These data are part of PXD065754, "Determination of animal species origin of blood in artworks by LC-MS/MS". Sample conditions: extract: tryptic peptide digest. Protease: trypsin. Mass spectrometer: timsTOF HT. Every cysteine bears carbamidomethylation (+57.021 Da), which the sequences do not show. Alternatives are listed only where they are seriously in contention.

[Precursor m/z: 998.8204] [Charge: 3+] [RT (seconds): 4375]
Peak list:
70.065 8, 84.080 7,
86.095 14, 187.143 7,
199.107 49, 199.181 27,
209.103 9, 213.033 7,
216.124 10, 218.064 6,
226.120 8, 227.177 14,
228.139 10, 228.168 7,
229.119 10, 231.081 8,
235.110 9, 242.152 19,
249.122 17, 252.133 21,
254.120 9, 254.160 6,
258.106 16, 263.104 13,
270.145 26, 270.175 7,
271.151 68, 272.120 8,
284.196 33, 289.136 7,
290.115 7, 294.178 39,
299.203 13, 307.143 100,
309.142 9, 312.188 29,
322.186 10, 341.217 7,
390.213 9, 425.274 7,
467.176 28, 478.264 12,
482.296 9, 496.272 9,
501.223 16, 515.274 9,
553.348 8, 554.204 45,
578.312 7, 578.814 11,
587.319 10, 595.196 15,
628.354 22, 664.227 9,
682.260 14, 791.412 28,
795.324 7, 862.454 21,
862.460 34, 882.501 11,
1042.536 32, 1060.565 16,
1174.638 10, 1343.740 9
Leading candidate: RNPFLYAPTILGVAADYEHALQSCCK [90%]
Molecular formula: C133H204N36O39S2
Mass error: -4.5 ppm
Share of listed intensity explained: 70%
Bond coverage: 12 of 25
From protein: Albumin (LOC106041911, A0A8B9EC57)
Location: 173-198
Taxon: Anser cygnoides
Stretches of unproven order: R1-N2, P3-F4, P8-T9, L11-G12, V13-L21, C25-K26
Fragment annotation: 307.143 (y_2), 271.151 (b_2), 199.107 (int PT), 554.204 (y_4), 294.178 (int PTI-H2O), 284.196 (int ILG), 1042.536 (b_9-H2O), 312.188 (int PTI), 467.176 (y_3), 791.412 (b_6), 199.181 (int IL-CO), 270.145 (int APT), 628.354 (b_5), 862.454 (b_7), 252.133 (int APT-H2O), 1060.565 (b_9), 258.106 (int AAD), 86.095 (Imm-L/I), 227.177 (int IL), 682.260 (y_5), 578.814 (b_10-NH3++), 322.186 (int HAL), 587.319 (b_10++), 482.296 (int PTILG), 515.274 (b_4), 254.120 (b_2-NH3), 1343.740 (b_12), 209.103 (int HA), 70.065 (Imm-P), 425.274 (int PTIL), 341.217 (int LGVA), 84.080 (Imm-K-NH3), 578.312 (b_10-H2O++), 290.115 (y_2-NH3)